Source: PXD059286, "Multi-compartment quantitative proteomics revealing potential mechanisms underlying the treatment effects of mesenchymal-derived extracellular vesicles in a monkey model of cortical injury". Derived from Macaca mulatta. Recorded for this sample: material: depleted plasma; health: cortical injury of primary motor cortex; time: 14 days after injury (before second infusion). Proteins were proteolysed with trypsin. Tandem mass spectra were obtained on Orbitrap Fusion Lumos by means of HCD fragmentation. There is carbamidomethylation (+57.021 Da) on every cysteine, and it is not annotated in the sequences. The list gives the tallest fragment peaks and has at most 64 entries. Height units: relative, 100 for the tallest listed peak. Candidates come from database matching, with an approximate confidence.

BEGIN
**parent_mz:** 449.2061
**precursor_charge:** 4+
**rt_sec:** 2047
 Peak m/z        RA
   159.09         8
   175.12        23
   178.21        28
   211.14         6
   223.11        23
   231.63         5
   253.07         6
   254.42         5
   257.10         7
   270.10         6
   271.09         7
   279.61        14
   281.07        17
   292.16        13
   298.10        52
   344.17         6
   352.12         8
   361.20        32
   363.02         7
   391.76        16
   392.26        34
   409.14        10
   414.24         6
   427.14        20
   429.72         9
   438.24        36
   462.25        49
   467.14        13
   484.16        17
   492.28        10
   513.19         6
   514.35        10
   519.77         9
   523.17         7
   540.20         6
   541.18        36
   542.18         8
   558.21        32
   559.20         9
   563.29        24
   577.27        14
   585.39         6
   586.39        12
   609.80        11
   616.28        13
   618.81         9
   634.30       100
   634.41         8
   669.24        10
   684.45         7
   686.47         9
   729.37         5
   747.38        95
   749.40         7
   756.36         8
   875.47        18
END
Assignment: CHEGGQSYKIGDTWR
Est. probability: 0.99
Runners-up: nothing close
PTMs: only the fixed ones | Theoretical neutral mass: 1792.7951 Da | Matched intensity: 66% | Bond coverage: 13 of 14 | Source protein: Fibronectin (FN1, G7N8U7) | Taxon: Macaca mulatta | Observed mass: 1792.795 Da
What each peak is: imm W 159.09; y1 175.12; y3²⁺ 231.63; a2 270.10; b5²⁺ 271.09; YK internal 292.16; b2 298.10; y2-NH3 344.17; y2 361.20; b3 427.14; y7-NH3²⁺ 429.72; y7²⁺ 438.24; y3 462.25; b4 484.16; SYKI internal 492.28; a5 513.19; y8²⁺ 519.77; b5-H2O 523.17; b5 541.18; y9²⁺ 563.29; y4 577.27; y5-H2O 616.28; y10-NH3²⁺ 618.81; y5 634.30; b6 669.24; y6-H2O 729.37; y6 747.38; y7 875.47